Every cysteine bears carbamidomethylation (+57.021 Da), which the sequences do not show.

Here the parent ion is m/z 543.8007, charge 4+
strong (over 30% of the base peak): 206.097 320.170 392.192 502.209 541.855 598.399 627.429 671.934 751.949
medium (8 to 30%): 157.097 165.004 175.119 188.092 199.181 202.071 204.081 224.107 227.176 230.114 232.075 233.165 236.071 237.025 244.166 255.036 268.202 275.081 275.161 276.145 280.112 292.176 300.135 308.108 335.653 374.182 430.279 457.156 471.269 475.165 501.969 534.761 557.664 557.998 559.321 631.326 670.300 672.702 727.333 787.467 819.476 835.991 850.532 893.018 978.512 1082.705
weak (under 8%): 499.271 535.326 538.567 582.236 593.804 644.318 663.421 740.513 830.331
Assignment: GVACNPACFITQLLPVKRK, 99%
Modified residues: only the fixed ones | Chemical formula: C96H162N28O25S2 | Calculated monoisotopic mass: 2171.1707 Da | Mass error: +1.4 ppm | Bond coverage: 10 of 18 | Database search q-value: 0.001 | Species: Homo sapiens | Residues the ladder does not order: G1-V2, A3-C4, T11-L13, P15-K19
Fragment ions: y5 at 627.429, y6 at 740.513, y9 at 1082.705, y9^2 at 541.855, y10^2 at 598.399, y11^2 at 671.934, y12^2 at 751.949, y13^2 at 787.467, y14^2 at 835.991, y14^3 at 557.664, y15^2 at 893.018, y17^3 at 672.702, b2 at 157.097, b5 at 502.209, b7 at 670.300, b8 at 830.331, y11-NH3^2 at 663.421, b6-NH3 at 582.236, internal LL-CO at 199.181, internal AC-CO at 204.081, internal LL at 227.176, internal TQ at 230.114, internal AC at 232.075, internal CN at 275.081, internal CF-CO at 280.112, internal CF at 308.108, y14^3+i at 557.998

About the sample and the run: This one is from Homo sapiens. The sample: run type: fraction series; strain: HEK293; material: isolated nuclei; treatment: cross-linked with Azide-A-DSBSO; dose: 4 mM; extract: DBCO-enriched cross-linked peptides. enzyme=trypsin. Fragmentation was carried out by HCD, with Orbitrap Exploris 480 as the instrument.